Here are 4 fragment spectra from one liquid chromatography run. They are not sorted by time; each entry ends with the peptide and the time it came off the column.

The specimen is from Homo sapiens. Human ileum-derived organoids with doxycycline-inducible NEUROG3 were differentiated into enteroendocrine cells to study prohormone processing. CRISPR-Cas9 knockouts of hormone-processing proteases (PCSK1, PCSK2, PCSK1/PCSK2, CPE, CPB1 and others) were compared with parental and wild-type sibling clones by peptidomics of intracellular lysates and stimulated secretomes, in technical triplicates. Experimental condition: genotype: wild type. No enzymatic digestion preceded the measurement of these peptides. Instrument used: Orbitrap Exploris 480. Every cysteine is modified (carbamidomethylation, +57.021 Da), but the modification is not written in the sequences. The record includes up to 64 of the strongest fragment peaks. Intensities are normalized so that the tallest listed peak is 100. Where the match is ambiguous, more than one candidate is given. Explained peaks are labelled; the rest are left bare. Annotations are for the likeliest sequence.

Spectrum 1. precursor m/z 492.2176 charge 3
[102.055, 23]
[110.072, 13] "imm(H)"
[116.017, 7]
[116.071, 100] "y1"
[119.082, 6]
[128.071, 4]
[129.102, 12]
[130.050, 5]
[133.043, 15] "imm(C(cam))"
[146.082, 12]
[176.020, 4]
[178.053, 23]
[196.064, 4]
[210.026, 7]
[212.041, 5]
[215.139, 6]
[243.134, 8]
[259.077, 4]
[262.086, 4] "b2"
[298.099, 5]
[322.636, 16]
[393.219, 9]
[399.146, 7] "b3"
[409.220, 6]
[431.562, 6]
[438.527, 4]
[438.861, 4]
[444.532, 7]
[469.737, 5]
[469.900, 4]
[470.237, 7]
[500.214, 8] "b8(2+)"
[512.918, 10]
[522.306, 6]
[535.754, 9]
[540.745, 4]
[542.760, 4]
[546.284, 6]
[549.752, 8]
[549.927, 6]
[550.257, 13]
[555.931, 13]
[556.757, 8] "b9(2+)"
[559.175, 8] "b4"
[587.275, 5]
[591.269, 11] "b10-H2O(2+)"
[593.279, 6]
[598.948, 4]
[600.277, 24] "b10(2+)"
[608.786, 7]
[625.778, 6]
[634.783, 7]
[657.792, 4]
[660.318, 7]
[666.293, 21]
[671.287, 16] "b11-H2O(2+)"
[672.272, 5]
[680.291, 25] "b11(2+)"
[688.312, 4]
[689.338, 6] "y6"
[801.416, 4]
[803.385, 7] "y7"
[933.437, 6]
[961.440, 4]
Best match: TCHCINGRLSCP
Probability correct: 99%
RT (min): 21.5

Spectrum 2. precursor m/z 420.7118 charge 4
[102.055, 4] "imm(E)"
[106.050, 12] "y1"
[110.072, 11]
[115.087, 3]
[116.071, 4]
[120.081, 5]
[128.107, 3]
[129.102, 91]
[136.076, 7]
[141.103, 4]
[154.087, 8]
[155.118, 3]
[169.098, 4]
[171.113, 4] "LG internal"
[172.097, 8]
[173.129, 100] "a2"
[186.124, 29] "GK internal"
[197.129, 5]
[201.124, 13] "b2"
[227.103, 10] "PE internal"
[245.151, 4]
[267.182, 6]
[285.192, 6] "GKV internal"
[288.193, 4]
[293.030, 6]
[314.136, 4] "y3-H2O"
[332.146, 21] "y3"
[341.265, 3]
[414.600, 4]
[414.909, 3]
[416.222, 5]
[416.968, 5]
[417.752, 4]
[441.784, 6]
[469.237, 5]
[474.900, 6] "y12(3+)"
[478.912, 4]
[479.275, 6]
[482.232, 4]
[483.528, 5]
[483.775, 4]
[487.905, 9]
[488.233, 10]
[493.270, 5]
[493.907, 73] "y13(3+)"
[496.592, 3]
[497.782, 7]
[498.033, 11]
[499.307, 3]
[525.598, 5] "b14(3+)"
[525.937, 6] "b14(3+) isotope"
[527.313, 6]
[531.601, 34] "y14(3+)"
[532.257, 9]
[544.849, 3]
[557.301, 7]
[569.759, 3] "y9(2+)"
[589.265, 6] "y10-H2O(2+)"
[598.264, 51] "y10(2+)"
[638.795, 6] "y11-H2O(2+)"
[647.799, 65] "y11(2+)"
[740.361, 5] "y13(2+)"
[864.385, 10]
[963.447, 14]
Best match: SLGKVGTRCCTKPES
Probability correct: 99%
RT (min): 13.5

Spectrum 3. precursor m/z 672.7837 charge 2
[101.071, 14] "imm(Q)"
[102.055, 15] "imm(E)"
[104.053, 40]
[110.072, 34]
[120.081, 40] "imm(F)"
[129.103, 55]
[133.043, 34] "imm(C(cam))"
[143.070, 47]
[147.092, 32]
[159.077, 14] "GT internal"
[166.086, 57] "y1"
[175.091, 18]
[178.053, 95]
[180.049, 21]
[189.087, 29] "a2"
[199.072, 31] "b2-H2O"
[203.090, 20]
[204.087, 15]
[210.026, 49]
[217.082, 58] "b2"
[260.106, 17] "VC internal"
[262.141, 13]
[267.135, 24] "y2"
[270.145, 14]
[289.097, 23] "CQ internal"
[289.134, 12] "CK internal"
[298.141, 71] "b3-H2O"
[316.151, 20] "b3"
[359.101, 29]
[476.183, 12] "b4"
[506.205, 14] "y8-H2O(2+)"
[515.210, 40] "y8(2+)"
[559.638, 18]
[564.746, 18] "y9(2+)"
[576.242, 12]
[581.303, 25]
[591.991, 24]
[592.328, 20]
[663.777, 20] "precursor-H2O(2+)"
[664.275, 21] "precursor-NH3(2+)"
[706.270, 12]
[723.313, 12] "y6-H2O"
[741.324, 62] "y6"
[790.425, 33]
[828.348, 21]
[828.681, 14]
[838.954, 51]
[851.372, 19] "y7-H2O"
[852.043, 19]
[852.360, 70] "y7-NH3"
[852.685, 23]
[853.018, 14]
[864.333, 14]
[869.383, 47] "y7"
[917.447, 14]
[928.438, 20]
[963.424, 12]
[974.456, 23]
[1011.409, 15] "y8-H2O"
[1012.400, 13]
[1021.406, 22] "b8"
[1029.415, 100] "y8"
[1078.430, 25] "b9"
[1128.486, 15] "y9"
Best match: DTVCQCKEGTF
Probability correct: 99%
RT (min): 25.0

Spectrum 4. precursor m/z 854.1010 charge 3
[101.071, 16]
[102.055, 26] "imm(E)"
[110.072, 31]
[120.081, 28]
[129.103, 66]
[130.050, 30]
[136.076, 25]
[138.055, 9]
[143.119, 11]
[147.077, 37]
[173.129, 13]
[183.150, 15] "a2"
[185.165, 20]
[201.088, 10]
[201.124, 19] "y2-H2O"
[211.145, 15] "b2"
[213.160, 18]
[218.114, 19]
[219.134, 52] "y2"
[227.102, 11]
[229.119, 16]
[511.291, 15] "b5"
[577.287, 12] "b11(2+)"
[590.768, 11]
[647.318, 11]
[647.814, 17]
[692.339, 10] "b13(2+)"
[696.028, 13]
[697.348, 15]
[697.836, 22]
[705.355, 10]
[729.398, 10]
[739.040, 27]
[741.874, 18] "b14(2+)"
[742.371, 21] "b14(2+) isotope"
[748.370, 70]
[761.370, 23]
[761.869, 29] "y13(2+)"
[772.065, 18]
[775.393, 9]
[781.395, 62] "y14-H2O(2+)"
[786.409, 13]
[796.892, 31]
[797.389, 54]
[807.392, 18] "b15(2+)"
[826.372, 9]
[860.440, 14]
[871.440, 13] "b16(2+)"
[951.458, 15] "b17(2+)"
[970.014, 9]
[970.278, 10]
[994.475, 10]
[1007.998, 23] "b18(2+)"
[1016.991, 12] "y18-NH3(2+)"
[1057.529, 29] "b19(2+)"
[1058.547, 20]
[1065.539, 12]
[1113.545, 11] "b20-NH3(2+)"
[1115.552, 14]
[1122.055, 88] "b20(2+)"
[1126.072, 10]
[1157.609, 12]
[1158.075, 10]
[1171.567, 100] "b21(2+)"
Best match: LPVNSPMNKGDTEVMKCIVEVIS
Probability correct: 99%
RT (min): 90.6